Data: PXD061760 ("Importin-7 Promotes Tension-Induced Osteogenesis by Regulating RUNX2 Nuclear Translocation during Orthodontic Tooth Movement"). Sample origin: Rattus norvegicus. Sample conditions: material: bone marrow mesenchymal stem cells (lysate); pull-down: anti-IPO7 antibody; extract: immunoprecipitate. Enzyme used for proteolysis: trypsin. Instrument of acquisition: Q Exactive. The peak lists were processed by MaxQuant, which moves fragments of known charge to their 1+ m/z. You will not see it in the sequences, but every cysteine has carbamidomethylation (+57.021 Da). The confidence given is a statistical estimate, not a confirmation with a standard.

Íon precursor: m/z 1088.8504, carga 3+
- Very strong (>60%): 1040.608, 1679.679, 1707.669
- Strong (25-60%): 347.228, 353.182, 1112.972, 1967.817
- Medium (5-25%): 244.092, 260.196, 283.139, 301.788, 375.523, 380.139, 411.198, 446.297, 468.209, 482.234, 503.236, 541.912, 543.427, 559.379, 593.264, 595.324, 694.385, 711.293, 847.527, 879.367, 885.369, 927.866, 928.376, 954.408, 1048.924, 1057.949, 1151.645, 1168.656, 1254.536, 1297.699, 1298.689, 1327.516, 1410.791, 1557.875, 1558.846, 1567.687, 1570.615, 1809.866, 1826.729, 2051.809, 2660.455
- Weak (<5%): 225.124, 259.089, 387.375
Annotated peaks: b2 (225.124) | int. QD (244.092) | y2 (260.196) | int. QPG (283.139) | y3 (347.228) | b3 (353.182) | b7-H2O++ (411.198) | y4 (446.297) | b4 (468.209) | int. PGQQA (482.234) | y5 (559.379) | b6 (711.293) | b16++ (927.866) | b16++ iso1 (928.376) | b8 (954.408) | y10 (1040.608) | b18++ (1048.924) | b19++ (1112.972) | y11-NH3 (1151.645) | y11 (1168.656) | y12 (1297.699) | b11 (1327.516) | y13 (1410.791) | y14 (1557.875) | b14 (1570.615) | a15 (1679.679) | b15 (1707.669) | b17 (1967.817)
Possible peptides: {"[Gln->pyro-Glu]-QLQDQDKDEEDEGGHFLEQPGQQALVSLK": "99%"}
Elemental formula: C139H214N38O53
Error: +2.3 ppm
Cleavages seen: 16 of 28